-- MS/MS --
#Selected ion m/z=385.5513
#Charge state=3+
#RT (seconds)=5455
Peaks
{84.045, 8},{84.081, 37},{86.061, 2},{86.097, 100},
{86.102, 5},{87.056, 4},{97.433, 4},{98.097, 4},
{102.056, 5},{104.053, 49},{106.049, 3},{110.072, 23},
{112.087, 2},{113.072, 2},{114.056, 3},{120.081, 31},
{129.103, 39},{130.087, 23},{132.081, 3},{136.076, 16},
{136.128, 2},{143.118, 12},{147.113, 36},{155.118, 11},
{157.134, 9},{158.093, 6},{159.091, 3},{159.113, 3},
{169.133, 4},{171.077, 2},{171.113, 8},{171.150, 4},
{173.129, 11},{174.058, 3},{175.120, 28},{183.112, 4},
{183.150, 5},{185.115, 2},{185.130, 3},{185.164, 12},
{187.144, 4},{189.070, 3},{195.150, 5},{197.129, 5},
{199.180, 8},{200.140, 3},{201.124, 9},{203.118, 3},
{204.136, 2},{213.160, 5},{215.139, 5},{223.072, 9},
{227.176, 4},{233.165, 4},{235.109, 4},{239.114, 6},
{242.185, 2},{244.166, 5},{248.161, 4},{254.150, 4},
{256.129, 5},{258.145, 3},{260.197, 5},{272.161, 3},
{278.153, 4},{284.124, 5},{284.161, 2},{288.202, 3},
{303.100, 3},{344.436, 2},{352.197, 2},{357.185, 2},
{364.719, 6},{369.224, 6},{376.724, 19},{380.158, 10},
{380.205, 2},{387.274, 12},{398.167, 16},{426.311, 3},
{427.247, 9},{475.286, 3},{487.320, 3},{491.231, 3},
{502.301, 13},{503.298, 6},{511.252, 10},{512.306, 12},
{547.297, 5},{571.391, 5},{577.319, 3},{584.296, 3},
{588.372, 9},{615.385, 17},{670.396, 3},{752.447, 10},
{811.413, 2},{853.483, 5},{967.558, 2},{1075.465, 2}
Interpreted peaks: {"175.120": "y1", "387.274": "y3", "502.301": "y4", "615.385": "y5", "752.447": "y6", "376.724": "y6++", "853.483": "y7", "427.247": "y7++", "512.306": "y9++", "189.070": "b2", "158.093": "y1-NH3", "475.286": "y8-NH3++", "503.298": "y9-H2O++", "254.150": "int GLT-H2O", "272.161": "int GLT", "352.197": "int LTH", "86.097": "imm. L/I", "104.053": "imm. M", "110.072": "imm. H", "112.087": "imm. R-NH3"}
Call: MGLTHLDIVR (confident, 99%)
Modified residues: none; Calculated monoisotopic mass: 1153.6278 Da; Bond coverage: 8 of 9; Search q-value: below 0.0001; Protein match: Transcription termination factor 4, mitochondrial (Mterf4, Q8BVN4); Species: Mus musculus; Order not fixed by the main ion series: I8-V9

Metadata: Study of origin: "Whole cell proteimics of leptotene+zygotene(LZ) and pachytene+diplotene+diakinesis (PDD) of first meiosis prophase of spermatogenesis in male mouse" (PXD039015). The sample was prepared from Mus musculus. Digestion of the proteins employed trypsin. Instrument used: Q Exactive Plus. Fragmentation used: HCD.